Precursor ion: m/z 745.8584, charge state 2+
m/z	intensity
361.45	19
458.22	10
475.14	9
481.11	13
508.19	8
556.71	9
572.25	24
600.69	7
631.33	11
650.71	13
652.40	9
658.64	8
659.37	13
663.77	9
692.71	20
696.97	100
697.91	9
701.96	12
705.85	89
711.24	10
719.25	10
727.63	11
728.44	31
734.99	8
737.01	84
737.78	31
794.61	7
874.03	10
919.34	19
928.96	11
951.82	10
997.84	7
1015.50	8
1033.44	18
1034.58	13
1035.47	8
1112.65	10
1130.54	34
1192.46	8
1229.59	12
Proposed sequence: (tmt)-DINSLY(ph)DVSR
Confidence: almost certain, 99%
Modifications: a TMT 6/10/11-plex tag on the N-terminus and phosphorylation on Y6
Precursor error: +0.4 ppm
Matched intensity: 35%
Backbone bonds with an ion: 7 of 9
Protein's organism: Homo sapiens
Neutral mass: 1489.702 Da
Residues whose order the peaks leave open: D1-I2, S9-R10
Peaks accounted for:
- b2 or y4-18, 458.22
- y8-18^2, 508.19
- b3, 572.25
- a4, 631.33
- b4, 659.37
- y5, 719.25
- prec-18^2, 737.01
- y7, 919.34
- b6, 1015.50
- y8, 1033.44
- y8 isotope, 1034.58
- b7, 1130.54
- b8, 1229.59

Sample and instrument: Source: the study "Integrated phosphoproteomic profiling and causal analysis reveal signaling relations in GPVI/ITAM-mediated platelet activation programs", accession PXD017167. In terms of species, the sample is from Homo sapiens. Sample details: material: washed platelets; clinical group: healthy; extract: phosphotyrosine immunoaffinity enriched peptides. The digest was prepared with trypsin. Run on Orbitrap Fusion ETD, fragmented with CID. Fragment masses are of low resolution, good to about 0.5 m/z.